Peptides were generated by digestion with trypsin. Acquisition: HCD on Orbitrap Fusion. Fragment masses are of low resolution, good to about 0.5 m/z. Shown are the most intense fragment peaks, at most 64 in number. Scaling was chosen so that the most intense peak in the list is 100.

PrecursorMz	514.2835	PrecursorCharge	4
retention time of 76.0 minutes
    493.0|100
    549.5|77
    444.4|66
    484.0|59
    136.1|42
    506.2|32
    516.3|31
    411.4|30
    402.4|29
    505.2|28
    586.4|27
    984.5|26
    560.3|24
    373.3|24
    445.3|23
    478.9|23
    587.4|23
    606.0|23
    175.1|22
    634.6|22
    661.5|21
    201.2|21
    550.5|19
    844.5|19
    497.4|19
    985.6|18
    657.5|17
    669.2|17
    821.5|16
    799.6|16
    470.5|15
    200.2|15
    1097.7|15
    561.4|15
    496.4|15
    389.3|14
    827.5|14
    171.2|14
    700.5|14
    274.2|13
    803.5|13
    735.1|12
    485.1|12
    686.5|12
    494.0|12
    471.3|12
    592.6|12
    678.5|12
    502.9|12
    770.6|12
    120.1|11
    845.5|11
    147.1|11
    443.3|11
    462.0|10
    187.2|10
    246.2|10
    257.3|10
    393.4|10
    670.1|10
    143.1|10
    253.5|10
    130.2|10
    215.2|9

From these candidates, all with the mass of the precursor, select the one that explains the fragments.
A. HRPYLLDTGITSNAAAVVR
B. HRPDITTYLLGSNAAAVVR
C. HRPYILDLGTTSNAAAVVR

Candidate B.

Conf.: very strong, 99%
Ion assignments: [(136.1, "Imm-Y"), (175.1, "y1"), (187.2, "y3++ or b3-H2O++"), (274.2, "y2"), (373.3, "y3"), (411.4, "b7++"), (444.4, "y4"), (445.3, "y4 isotope"), (493.0, "b8++"), (497.4, "y5-H2O"), (506.2, "b4"), (549.5, "b9++"), (586.4, "y6"), (606.0, "b10++"), (634.6, "b11++"), (700.5, "y7"), (735.1, "b13++"), (770.6, "b14++"), (803.5, "b7-H2O"), (821.5, "b7"), (827.5, "y9-NH3"), (844.5, "y9"), (845.5, "y9 isotope"), (984.5, "b8"), (985.6, "b8 isotope"), (1097.7, "b9")]